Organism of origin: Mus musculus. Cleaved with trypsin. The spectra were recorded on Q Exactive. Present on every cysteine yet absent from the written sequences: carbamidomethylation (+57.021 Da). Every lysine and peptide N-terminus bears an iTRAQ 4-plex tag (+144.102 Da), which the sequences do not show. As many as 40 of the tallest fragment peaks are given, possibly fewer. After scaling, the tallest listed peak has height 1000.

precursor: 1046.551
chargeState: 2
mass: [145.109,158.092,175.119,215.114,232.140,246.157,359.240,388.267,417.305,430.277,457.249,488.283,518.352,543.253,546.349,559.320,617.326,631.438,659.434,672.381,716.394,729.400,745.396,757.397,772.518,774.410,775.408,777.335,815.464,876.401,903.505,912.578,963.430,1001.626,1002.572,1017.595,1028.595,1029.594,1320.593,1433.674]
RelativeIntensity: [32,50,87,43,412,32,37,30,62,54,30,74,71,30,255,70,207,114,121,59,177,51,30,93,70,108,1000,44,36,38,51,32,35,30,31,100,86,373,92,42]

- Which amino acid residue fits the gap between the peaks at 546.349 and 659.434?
  The separation is 113.085, consistent with leucine or isoleucine (L/I) at residue mass 113.084.

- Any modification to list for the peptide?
  No, none.

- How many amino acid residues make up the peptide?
  It has 17 residues.

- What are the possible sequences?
  KEILGTAQSVGCNVDGR (prob. 0.99)

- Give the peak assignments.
  145.109 (whole tag), 158.092 (y1-17), 175.119 (y1), 215.114 (y2-17), 232.140 (y2), 417.305 (b1), 518.352 (a2), 543.253 (y5-17), 546.349 (b2), 631.438 (a3), 659.434 (b3), 772.518 (b4), 777.335 (y7), 876.401 (y8), 912.578 (b6-18), 963.430 (y9), 1001.626 (b7), 1320.593 (y13), 1433.674 (y14)